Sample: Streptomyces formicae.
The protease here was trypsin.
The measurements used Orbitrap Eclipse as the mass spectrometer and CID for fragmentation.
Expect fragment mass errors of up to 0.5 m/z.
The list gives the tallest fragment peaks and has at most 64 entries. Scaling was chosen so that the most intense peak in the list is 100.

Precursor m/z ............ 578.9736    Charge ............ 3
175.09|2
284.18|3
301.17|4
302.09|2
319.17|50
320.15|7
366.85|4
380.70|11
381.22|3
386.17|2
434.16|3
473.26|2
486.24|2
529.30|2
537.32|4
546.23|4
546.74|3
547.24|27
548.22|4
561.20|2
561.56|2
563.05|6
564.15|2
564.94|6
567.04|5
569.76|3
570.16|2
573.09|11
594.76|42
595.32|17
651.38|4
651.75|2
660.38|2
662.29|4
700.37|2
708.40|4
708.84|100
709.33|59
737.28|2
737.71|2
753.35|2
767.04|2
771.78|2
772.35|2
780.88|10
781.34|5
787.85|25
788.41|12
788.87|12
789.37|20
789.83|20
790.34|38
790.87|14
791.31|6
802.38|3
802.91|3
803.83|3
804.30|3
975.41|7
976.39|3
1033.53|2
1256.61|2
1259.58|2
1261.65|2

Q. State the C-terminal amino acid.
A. R, arginine.

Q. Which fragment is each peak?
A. 175.09: y1 +R | 319.17: y3 +GS | 434.16: y4 +D | 547.24: y5 +I | 662.29: y6 +D | 790.34: y7 +Q | 975.41: y9 +GQ | 380.70: b4^2+ | 473.26: b6^2+ +GQ | 537.32: b7^2+ +Q | 594.76: b8^2+ +D | 651.38: b9^2+ +I | 708.84: b10^2+ +D | 737.28: b11^2+ +G | 780.88: b12^2+ +S | 301.17: y3-H2O | 789.37: a5 | 573.09: precursor-H2O^3+ | 548.22: y5 isotope | 976.39: y9 isotope

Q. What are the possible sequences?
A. [TMTpro]-GRLEGQQDIDGSR (firm, 99%)

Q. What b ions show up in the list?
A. b4, b6, b7, b8, b9, b10, b11 and b12.